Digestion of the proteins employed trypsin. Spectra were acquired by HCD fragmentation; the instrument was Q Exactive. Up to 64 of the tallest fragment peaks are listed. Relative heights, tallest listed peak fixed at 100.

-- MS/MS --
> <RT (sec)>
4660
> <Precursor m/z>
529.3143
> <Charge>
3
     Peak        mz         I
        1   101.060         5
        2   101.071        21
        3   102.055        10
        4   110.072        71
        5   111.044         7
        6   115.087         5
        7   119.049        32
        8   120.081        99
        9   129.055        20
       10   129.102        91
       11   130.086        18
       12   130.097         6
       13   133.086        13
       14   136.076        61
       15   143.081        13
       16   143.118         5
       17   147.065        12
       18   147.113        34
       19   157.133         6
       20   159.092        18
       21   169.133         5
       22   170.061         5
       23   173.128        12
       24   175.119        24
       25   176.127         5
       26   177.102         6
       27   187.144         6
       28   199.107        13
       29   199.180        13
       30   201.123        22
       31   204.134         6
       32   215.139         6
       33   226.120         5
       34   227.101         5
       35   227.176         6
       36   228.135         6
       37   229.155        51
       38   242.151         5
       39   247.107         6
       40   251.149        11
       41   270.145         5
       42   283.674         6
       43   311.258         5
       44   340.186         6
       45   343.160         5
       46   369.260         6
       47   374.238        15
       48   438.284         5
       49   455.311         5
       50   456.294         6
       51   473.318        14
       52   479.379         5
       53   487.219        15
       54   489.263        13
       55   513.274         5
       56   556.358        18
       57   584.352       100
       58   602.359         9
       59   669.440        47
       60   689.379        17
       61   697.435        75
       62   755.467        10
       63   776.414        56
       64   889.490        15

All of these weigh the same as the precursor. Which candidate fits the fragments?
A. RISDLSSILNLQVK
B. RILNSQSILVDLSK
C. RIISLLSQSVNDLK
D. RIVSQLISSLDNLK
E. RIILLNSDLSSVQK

The answer is D.

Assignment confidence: very high, 99%
Marked peaks: 101.071: Imm-Q | 129.102: y1-H2O | 130.086: y1-NH3 | 147.113: y1 | 176.127: b3-H2O(2+) | 283.674: b5-H2O(2+) | 343.160: internal LDN | 369.260: b3 | 374.238: y3 | 438.284: b4-H2O | 456.294: b4 | 489.263: y4 | 556.358: a5 | 584.352: b5 | 602.359: y5 | 669.440: a6 | 689.379: y6 | 697.435: b6 | 776.414: y7 | 889.490: y8